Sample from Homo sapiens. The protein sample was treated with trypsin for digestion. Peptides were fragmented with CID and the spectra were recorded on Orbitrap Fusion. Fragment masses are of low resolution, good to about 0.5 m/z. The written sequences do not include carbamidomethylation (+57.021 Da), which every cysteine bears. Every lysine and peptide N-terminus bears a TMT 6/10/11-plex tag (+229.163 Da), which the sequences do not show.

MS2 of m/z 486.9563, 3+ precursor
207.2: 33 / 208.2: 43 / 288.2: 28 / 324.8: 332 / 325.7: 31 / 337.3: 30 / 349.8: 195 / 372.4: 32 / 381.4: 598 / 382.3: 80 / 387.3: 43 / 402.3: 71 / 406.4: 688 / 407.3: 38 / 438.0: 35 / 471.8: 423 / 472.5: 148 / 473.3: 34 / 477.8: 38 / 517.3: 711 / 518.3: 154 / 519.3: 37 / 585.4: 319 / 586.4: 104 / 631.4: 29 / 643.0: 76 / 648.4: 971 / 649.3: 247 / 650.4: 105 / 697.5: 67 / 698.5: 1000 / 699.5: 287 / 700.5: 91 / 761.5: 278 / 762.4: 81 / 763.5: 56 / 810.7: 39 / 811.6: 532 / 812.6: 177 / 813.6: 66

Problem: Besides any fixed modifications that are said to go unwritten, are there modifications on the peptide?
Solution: Negative.

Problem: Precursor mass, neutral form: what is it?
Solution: From (m/z − 1.00728) × 3 we get 1457.847 Da.

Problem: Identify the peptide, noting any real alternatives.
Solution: LELLLMDNLR (very strong)

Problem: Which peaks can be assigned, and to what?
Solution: 698.5: b4 | 648.4: y5 | 517.3: y4 | 406.4: b5^2 | 381.4: y6^2 | 811.6: b5 | 471.8: b6^2 | 324.8: y5^2 | 585.4: b3 | 699.5: b4 13C | 761.5: y6 | 649.3: y5 13C | 349.8: b4^2 | 812.6: b5 13C | 518.3: y4 13C | 762.4: y6 13C | 643.0: b9^2 | 402.3: y3 | 438.0: y7^2 | 631.4: y5-NH3 | 288.2: y2

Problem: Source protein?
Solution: Integrin alpha-3 (ITGA3, P26006), residues 553 to 562.

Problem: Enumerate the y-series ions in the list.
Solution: y2, y3, y4, y5, y6 and y7.

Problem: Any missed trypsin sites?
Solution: Count: 0.

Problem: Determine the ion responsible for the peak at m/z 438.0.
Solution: Ion y7^2 is the peak at m/z 438.0: the last 7 residues (LLMDNLR), charge 2+.